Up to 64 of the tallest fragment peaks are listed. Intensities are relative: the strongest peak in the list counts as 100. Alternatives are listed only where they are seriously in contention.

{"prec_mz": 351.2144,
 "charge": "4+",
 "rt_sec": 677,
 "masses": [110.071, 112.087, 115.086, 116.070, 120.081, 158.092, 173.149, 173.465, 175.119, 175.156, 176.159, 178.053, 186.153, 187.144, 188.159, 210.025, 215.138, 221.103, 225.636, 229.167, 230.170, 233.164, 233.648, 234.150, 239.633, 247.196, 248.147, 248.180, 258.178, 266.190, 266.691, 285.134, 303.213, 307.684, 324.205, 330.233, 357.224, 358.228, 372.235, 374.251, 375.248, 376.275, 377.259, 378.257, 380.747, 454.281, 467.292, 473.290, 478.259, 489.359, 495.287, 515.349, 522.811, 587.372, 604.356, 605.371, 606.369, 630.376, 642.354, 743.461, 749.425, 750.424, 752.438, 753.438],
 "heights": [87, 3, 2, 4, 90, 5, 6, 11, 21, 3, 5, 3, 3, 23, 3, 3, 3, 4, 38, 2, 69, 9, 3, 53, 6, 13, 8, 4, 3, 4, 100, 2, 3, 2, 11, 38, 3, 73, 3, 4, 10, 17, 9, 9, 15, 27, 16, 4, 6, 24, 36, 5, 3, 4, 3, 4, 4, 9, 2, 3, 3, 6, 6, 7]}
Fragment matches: 175.119 [y1], 266.691 [y2++], 324.205 [y3++], 380.747 [y4++], 454.281 [y5++], 522.811 [y6++], 358.228 [b1], 495.287 [b2], 248.147 [b2++], 642.354 [b3], 158.092 [y1-NH3], 515.349 [y2-NH3], 258.178 [y2-NH3++], 630.376 [y3-NH3], 743.461 [y4-NH3], 372.235 [y4-NH3++], 478.259 [b2-NH3], 239.633 [b2-NH3++], 330.233 [a1], 467.292 [a2], 285.134 [HF internal], 473.290 [DK(tmt) internal], 110.071 [imm H], 112.087 [imm R-NH3], 120.081 [imm F], 230.170 [whole tag]
Sequence: (tmt)-QHFLDK(tmt)R
Probability: 99%
Could also be: nothing close
Molecular formula: C58[13C]8H106N16[15N]2O15
Theoretical neutral mass: 1400.8294 Da
Bond coverage: 6 of 6
Source protein: chitin synthase (CTHT_0030060, G0S3N8)
Taxon: Chaetomium thermophilum
Neutral mass: 1400.828 Da

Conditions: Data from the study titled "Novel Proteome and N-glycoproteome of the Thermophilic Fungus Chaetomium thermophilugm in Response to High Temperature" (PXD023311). Organism(s): Thermochaetoides thermophila. Experimental condition: strain: CGMCC 3.17990; material: mycelium; medium: CCM medium; time: 3 days growth; temperature: 30, 50 and 55 °C mixed in one TMT set; fraction: 3. Proteolytic enzyme: trypsin. MS2 spectra: HCD, acquired on Q Exactive Plus.